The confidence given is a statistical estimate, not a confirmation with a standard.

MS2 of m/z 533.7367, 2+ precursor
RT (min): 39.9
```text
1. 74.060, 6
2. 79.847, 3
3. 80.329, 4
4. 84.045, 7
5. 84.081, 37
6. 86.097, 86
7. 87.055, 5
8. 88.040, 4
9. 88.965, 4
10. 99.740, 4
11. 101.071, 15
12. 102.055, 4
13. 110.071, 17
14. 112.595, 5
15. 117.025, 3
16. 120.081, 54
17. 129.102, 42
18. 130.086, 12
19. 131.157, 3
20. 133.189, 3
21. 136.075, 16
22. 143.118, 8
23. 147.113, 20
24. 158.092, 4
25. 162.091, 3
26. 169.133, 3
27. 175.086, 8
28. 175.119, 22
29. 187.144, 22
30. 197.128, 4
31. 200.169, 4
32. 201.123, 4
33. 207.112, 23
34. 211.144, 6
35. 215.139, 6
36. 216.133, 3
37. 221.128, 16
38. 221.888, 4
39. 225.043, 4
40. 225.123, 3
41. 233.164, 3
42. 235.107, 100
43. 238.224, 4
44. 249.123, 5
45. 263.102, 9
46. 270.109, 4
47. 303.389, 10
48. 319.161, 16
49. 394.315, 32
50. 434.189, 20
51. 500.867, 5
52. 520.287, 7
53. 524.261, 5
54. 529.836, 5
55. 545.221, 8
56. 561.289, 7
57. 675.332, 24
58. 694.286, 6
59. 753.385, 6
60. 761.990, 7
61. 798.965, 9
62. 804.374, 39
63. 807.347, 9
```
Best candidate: DFELQDGDK (99%)
Share of listed intensity explained: 59%
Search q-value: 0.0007
Protein match: Reticulocalbin-3 (G4V611)
Location: 117-125
Protein's organism: Schistosoma mansoni
Precursor neutral mass: 1065.459 Da
Order taken from the database: D1-F2, L4-Q5, G7-D8
Identified fragments:
- Imm-E-H2O, 84.045
- Imm-K-NH3, 84.081
- Imm-L/I, 86.097
- a1, 88.040
- Imm-Q, 101.071
- Imm-E, 102.055
- Imm-F, 120.081
- y1-H2O, 129.102
- y1-NH3, 130.086
- y1, 147.113
- a2, 235.107
- b2, 263.102
- y3, 319.161
- y4, 434.189
- y5-NH3, 545.221
- y6, 675.332
- y7, 804.374

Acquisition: The sample derives from Schistosoma mansoni. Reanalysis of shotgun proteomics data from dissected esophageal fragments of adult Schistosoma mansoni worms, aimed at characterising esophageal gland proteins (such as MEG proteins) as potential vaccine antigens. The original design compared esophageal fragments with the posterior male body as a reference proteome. The sample: material: esophageal fragment of adult worm; time: adult, 45 days after mouse infection. The proteins underwent trypsin digestion. The instrument in this experiment was Q Exactive HF.